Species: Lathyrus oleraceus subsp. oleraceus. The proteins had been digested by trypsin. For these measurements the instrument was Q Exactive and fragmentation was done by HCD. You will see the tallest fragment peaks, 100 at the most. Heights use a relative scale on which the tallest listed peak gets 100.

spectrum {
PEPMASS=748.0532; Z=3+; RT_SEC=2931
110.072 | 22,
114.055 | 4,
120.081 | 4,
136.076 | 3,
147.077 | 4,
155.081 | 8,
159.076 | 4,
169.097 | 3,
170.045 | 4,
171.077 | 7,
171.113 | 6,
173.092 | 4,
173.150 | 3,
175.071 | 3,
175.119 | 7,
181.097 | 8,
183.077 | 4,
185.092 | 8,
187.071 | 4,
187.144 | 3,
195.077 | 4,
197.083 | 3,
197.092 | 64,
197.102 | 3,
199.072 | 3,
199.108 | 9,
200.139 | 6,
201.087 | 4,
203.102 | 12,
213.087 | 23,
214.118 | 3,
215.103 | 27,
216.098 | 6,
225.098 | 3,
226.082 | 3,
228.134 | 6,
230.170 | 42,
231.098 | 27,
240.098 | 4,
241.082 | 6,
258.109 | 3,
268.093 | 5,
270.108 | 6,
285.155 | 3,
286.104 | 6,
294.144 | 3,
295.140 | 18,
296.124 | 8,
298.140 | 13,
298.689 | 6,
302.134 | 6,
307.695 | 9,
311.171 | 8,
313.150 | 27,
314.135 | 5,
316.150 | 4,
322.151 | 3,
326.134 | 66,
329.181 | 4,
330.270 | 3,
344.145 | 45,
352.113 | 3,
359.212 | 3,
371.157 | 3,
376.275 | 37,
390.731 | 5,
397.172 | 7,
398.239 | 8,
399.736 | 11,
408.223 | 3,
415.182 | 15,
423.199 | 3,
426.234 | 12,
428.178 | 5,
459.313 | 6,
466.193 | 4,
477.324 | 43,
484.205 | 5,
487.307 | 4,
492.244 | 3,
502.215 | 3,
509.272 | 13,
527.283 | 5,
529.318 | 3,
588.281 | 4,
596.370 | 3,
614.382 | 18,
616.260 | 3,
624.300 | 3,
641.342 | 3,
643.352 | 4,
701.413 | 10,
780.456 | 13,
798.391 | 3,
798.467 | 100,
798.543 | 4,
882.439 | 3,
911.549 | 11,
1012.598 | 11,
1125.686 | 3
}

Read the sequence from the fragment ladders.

The precursor is at m/z 748.0532, its charge is 3+, and its neutral mass is 2241.138 Da.

Beginning at water plus a proton (19.018), read the y ions from the C-terminus:
y1 376.275: +357.257 = K(+229.16)
y2 477.324: +101.049 = T
y3 614.382: +137.058 = H
y4 701.413: +87.031 = S
y5 798.467: +97.054 = P
y6 911.549: +113.082 = L/I
y7 1012.598: +101.049 = T
y8 1125.686: +113.088 = L/I
Mass difference, last y ion to MH+: 1116.46 = an open gap

Reading from the N-terminal end, the b series starts at a proton (1.007):
b1 114.055: +113.048 = A with the terminal +42.01
b2 215.103: +101.048 = T
b3 344.145: +129.042 = E
b4 415.182: +71.037 = A
b5 502.215: +87.033 = S

b 502.215 plus y 1125.686 differs from the neutral mass plus two protons by 615.25 = an open gap

Combined: (+42.01)-ATEAS(615.25 Da)LTLPSHTK(+229.16). These steps give only the mass of each gap. Read L as L or I.

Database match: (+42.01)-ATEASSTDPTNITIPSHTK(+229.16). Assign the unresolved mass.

615.25 = STDPTN (calculated 615.250)
Its calculated mass is 2241.133 Da, and the precursor gives 2241.138.

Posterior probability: 99%
Annotation:
mz,ion
798.467,y5
326.134,b3-H2O
197.092,b2-H2O
344.145,b3
477.324,y2
230.170,whole tag
376.275,y1
313.150,internal PTN
231.098,internal TE
215.103,b2
213.087,internal DP
110.072,immonium H
295.140,internal PTN-H2O
614.382,y3
415.182,b4
780.456,y5-H2O
203.102,internal TE-CO
426.234,internal PTNI
1012.598,y7
399.736,y5++
911.549,y6
701.413,y4
307.695,y3++
199.108,internal PT
185.092,internal PS
181.097,internal PT-H2O
296.124,internal TDP-H2O
311.171,internal TNI-H2O
397.172,b4-H2O
298.689,y3-H2O++
302.134,internal TEA
228.134,internal NI
171.113,internal PT-CO
216.098,internal TN
459.313,y2-H2O
200.139,internal NI-CO
428.178,internal DPTN
484.205,b5-H2O
527.283,internal PTNIT
390.731,y5-H2O++
314.135,internal TDP
183.077,internal EA-H2O
329.181,internal TNI
316.150,a3
114.055,b1
159.076,internal AS
173.092,internal EA-CO
201.087,internal EA
147.077,internal SS-CO
225.098,internal SH
502.215,b5
596.370,y3-H2O
423.199,internal PSHT
175.071,internal SS
1125.686,y8
322.151,internal PSH
197.102,internal SH-CO